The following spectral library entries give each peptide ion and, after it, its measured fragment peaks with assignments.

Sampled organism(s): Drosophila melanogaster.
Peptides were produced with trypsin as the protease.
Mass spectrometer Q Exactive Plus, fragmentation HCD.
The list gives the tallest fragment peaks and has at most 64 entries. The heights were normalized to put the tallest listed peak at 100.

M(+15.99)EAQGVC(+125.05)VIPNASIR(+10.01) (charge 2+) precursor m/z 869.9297
120.081 : 13; 129.103 : 7; 136.076 : 10; 143.118 : 9; 147.113 : 6;
185.128 : 12 <y1>; 185.165 : 23 <VI-CO internal>; 204.087 : 7; 213.160 : 26 <VI internal>; 221.129 : 8;
226.155 : 10; 229.118 : 9; 249.091 : 7 <a2>; 249.124 : 9; 254.150 : 21;
259.075 : 7 <b2-H2O>; 277.086 : 33 <b2>; 286.104 : 8; 321.156 : 6; 342.203 : 13;
348.123 : 34 <b3>; 360.228 : 6; 365.149 : 9; 385.244 : 6 <y3>; 429.246 : 14;
443.267 : 6; 461.276 : 7; 476.182 : 15 <b4>; 516.279 : 14; 533.202 : 6 <b5>;
631.306 : 13; 632.268 : 8 <b6>; 666.377 : 6; 667.377 : 100 <y6>; 730.375 : 7;
738.879 : 11; 739.729 : 7; 740.064 : 12; 740.398 : 7; 780.461 : 26 <y7>;
844.417 : 17; 859.899 : 17; 879.529 : 12 <y8>; 943.484 : 7; 957.511 : 11;
958.012 : 23; 991.553 : 7; 1058.512 : 9; 1059.538 : 6; 1082.480 : 6;
1107.586 : 64 <y9>; 1126.519 : 8; 1136.562 : 21; 1138.561 : 10; 1145.545 : 34;
1176.053 : 17; 1206.658 : 16 <y10>; 1226.610 : 7; 1263.677 : 51 <y11>; 1276.584 : 16;
1377.633 : 10; 1391.737 : 21 <y12>; 1462.781 : 10 <y13>; 1524.698 : 11
Match probability: 99%

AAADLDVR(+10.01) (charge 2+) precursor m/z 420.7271
63.161 : 11; 63.163 : 5; 70.066 : 6; 72.082 : 5 <imm. V>; 77.594 : 1;
77.596 : 2; 84.045 : 1; 84.081 : 3; 86.097 : 14 <imm. L/I>; 87.092 : 2;
90.095 : 3; 97.240 : 5; 101.071 : 1; 102.056 : 2; 110.072 : 2;
115.087 : 99 <a2>; 116.084 : 1; 120.081 : 4; 129.103 : 4; 136.076 : 27;
137.104 : 1; 137.117 : 3; 141.066 : 3; 143.082 : 100 <b2>; 144.079 : 1;
147.113 : 2; 155.127 : 2; 159.077 : 5 <AD-CO internal>; 159.092 : 2; 169.097 : 8;
175.119 : 19; 185.127 : 9 <y1>; 187.072 : 7 <AD internal>; 201.124 : 2 <DL-CO internal>; 214.119 : 9 <b3>;
219.149 : 3; 223.108 : 4; 229.119 : 2 <DL internal>; 246.157 : 1; 247.144 : 4;
251.103 : 2; 257.161 : 2; 258.109 : 4 <AAD internal>; 266.172 : 1; 284.196 : 59 <y2>;
299.140 : 2; 300.156 : 1 <ADL internal>; 318.190 : 2; 329.146 : 3 <b4>; 345.225 : 1;
349.689 : 2 <y6++>; 386.218 : 4; 390.201 : 1; 399.223 : 12 <y3>; 404.230 : 4;
415.182 : 1 <ADLD internal>; 512.307 : 23 <y4>; 589.344 : 3; 626.333 : 2; 627.334 : 21 <y5>;
676.375 : 4; 697.367 : 2; 698.372 : 30 <y6>; 769.410 : 4 <y7>
Match probability: 99%

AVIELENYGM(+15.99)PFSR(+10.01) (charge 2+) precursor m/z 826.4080
120.081 : 4 <imm. F>; 125.164 : 3; 136.076 : 4 <imm. Y>; 143.118 : 22 <a2>; 171.113 : 40 <b2>;
185.127 : 13 <y1>; 197.129 : 3; 201.087 : 3; 215.139 : 14 <IE-CO internal>; 239.175 : 11;
243.134 : 44 <IE internal>; 272.160 : 18 <y2>; 284.197 : 34 <b3>; 300.156 : 5; 314.171 : 7;
342.202 : 7 <VIE internal>; 354.166 : 3 <ELE-H2O internal>; 356.218 : 10 <IEL internal>; 370.198 : 4; 372.176 : 4 <ELE internal>;
385.245 : 11 <a4>; 395.229 : 5 <b4-H2O>; 413.240 : 48 <b4>; 427.256 : 6; 481.303 : 5;
485.261 : 4 <IELE internal>; 498.266 : 3 <y4-H2O>; 498.329 : 9 <a5>; 515.280 : 7; 516.281 : 100 <y4>;
526.324 : 12 <b5>; 542.281 : 6; 599.315 : 4 <y5-CH4SO>; 620.288 : 5 <y10++>; 655.367 : 8 <b6>;
656.337 : 16 <y6-CH4SO>; 663.316 : 10 <y5>; 719.336 : 4; 720.338 : 72 <y6>; 741.351 : 3 <y12++>;
769.407 : 4 <b7>; 794.406 : 4 <p-CH4SO++>; 802.363 : 4; 819.401 : 15 <y7-CH4SO>; 883.401 : 27 <y7>;
915.444 : 3 <b8-NH3>; 932.476 : 8 <b8>; 933.446 : 20 <y8-CH4SO>; 971.013 : 3; 972.469 : 3 <b9-NH3>;
980.418 : 4 <y8-NH3>; 989.495 : 5 <b9>; 997.443 : 40 <y8>; 1062.489 : 30 <y9-CH4SO>; 1109.462 : 7 <y9-NH3>;
1125.485 : 4; 1126.487 : 55 <y9>; 1175.572 : 20 <y10-CH4SO>; 1239.572 : 38 <y10>; 1304.618 : 13 <y11-CH4SO>;
1350.601 : 4 <y11-H2O>; 1351.597 : 5 <y11-NH3>; 1368.615 : 26 <y11>; 1481.701 : 7 <y12>
Match probability: 99%